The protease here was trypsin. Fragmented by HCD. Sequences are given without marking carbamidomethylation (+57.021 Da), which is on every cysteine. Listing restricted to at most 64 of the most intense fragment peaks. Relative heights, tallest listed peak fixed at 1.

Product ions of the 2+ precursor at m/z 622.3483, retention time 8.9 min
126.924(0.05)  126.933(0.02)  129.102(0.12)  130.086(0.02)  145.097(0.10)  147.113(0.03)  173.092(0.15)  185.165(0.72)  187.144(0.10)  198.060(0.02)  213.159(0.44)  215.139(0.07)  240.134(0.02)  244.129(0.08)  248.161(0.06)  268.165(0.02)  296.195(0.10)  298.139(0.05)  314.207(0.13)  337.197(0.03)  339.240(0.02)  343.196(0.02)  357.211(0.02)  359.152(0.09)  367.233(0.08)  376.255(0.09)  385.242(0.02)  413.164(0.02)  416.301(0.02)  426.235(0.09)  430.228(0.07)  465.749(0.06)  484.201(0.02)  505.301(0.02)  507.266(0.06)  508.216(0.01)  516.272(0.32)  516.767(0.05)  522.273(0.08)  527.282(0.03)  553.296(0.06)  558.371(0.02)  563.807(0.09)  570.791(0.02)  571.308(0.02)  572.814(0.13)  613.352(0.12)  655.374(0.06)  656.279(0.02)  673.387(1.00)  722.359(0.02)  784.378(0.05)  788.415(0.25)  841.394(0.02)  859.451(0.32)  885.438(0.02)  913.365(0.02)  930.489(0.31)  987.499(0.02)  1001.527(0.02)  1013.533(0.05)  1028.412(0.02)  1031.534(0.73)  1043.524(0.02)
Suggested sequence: VLTAADPAEKTK
How sure: 99%
Next best: none
Modified residues: none | Bonds covered: 10 of 11 | Neutral mass: 1242.682 Da
Ion assignments:
y1-H2O	129.102
y1-NH3	130.086
int(TA-CO)	145.097
y1	147.113
int(TA)	173.092
a2	185.165
int(LT-CO)	187.144
b2	213.159
int(LT)	215.139
int(TAA)	244.129
y2	248.161
b3-H2O	296.195
int(PAE)	298.139
b3	314.207
y6(2+)	337.197
int(LTAA)	357.211
b4-H2O	367.233
y3	376.255
b4	385.242
int(DPAE)	413.164
int(PAEK)	426.235
y8(2+)	430.228
y9(2+)	465.749
y4	505.301
y10-H2O(2+)	507.266
y10(2+)	516.272
int(PAEKT)	527.282
b6-H2O	553.296
y11-H2O(2+)	563.807
b6	571.308
y11(2+)	572.814
y6-H2O	655.374
y6	673.387
y7	788.415
y8	859.451
y9	930.489
y10-H2O	1013.533
y10	1031.534